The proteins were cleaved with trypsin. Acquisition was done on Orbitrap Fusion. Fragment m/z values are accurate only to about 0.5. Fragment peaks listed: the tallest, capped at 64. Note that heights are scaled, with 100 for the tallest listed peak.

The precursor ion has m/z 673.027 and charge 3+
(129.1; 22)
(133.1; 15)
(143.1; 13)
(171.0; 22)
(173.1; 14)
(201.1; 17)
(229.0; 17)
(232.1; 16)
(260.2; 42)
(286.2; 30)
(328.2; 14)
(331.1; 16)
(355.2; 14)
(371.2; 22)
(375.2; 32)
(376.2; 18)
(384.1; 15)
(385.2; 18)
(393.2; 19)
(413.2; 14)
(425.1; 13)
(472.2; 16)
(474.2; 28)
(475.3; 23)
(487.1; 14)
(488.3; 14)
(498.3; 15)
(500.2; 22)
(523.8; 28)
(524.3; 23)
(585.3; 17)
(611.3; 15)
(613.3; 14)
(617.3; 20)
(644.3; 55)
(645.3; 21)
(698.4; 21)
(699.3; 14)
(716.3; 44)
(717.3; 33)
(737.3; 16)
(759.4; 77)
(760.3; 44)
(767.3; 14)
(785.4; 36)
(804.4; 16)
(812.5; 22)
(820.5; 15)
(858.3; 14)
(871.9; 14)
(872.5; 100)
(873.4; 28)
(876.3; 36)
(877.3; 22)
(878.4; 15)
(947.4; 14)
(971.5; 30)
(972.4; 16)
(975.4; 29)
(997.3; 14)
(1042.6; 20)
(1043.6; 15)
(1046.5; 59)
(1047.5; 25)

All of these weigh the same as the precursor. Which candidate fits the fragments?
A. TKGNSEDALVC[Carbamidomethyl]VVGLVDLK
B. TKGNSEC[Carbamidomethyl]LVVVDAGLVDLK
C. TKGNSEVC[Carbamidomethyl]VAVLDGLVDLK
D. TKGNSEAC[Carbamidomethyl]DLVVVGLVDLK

TKGNSEVC[Carbamidomethyl]VAVLDGLVDLK, option C.

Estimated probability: 99%
Assigned peaks: 129.1 is y1-H2O | 201.1 is b4^2+ | 260.2 is y2 | 375.2 is y3 | 474.2 is y4 | 488.3 is b5 | 523.8 is b10^2+ | 617.3 is b6 | 644.3 is y6 | 645.3 is y6 M+1 | 716.3 is b7 | 759.4 is y7 | 760.3 is y7 M+1 | 858.3 is b8-H2O | 872.5 is y8 | 873.4 is y8 M+1 | 876.3 is b8 | 877.3 is b8 M+1 | 971.5 is y9 | 972.4 is y9 M+1 | 975.4 is b9 | 1042.6 is y10 | 1043.6 is y10 M+1 | 1046.5 is b10 | 1047.5 is b10 M+1